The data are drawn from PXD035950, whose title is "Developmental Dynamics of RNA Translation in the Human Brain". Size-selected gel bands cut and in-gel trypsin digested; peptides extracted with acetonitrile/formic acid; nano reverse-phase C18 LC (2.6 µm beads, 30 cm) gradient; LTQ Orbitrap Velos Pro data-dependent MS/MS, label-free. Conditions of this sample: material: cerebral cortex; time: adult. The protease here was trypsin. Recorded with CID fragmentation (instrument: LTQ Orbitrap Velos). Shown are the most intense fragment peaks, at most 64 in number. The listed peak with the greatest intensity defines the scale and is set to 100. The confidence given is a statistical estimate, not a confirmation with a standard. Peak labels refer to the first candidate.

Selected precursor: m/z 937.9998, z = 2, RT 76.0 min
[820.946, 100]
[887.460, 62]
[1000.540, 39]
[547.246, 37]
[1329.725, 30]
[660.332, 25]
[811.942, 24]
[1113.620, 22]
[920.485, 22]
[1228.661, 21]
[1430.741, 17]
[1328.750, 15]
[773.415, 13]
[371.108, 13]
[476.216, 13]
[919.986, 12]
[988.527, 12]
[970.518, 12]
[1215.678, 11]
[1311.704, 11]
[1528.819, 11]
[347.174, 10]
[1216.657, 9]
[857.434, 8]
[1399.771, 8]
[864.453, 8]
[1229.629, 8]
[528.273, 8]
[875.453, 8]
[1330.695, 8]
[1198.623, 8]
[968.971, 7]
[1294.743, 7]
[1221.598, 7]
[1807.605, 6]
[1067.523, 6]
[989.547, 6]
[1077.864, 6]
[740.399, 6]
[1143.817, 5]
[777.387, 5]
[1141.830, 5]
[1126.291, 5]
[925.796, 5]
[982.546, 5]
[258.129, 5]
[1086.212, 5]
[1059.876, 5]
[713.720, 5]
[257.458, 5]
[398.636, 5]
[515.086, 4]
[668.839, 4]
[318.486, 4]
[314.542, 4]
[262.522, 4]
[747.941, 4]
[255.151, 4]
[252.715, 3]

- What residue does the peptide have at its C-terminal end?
  Arginine, i.e. R.

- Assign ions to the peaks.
  347.174 y3
476.216 y4
528.273 b5-H2O
547.246 y5
660.332 y6
773.415 y7
811.942 y15-H2O++
820.946 y15++
857.434 b8-H2O
864.453 y16++
875.453 b8
887.460 y8
970.518 b9-H2O
982.546 y9-H2O
988.527 b9
1000.540 y9
1113.620 y10
1198.623 b11-NH3
1215.678 b11
1228.661 y11
1311.704 b12-NH3
1328.750 b12
1329.725 y12
1399.771 b13
1430.741 y13
1528.819 b14

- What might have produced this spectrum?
  * FSPLTTN[Deamidated]LINLLAEN[Deamidated]GR: 99%

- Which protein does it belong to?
  ATP synthase peripheral stalk subunit OSCP, mitochondrial (ATP5PO, P48047), residues 101 to 117.

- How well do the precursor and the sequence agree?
  A theoretical m/z of 937.9965 puts the error at +3.5 ppm.

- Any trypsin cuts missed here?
  None.

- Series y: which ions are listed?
  y3, y4, y5, y6, y7, y8, y9, y10, y11, y12, y13, y15 and y16.